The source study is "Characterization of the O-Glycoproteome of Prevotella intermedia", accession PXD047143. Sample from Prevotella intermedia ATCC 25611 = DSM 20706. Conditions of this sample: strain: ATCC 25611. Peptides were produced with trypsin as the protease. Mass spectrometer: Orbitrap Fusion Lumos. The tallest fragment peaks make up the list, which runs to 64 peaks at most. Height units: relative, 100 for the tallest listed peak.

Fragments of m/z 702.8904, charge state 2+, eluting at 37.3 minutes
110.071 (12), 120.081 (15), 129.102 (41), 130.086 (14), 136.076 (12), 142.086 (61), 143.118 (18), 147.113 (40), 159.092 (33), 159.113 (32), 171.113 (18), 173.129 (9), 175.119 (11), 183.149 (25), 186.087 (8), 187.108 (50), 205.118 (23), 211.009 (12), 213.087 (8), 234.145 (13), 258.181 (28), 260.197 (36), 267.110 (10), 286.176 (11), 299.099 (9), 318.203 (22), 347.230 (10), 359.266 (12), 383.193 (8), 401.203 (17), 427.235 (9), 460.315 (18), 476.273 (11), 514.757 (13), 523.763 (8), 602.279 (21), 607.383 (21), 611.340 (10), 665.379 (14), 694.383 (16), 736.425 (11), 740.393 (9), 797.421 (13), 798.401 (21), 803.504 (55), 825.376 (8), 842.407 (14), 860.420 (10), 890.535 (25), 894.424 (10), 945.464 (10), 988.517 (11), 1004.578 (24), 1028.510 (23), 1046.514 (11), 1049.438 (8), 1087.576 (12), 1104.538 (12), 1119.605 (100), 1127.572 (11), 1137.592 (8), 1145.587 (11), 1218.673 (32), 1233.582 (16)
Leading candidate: K[Carboxymethyl]VDNSPVFTVIK - 0.75
Peak identities:
147.11,y1
260.20,y2
359.27,y3
460.32,y4
607.38,y5
803.50,y7
890.54,y8
1004.58,y9
1119.61,y10
1218.67,y11
286.18,b2
401.20,b3
602.28,b5
798.40,b7
945.46,b8
1046.51,b9
523.76,b9++
1145.59,b10
129.10,y1-H2O
130.09,y1-NH3
383.19,b3-H2O
1028.51,b9-H2O
514.76,b9-H2O++
1127.57,b10-H2O
159.11,a1
258.18,a2
694.38,prec-NH3++
120.08,imm. F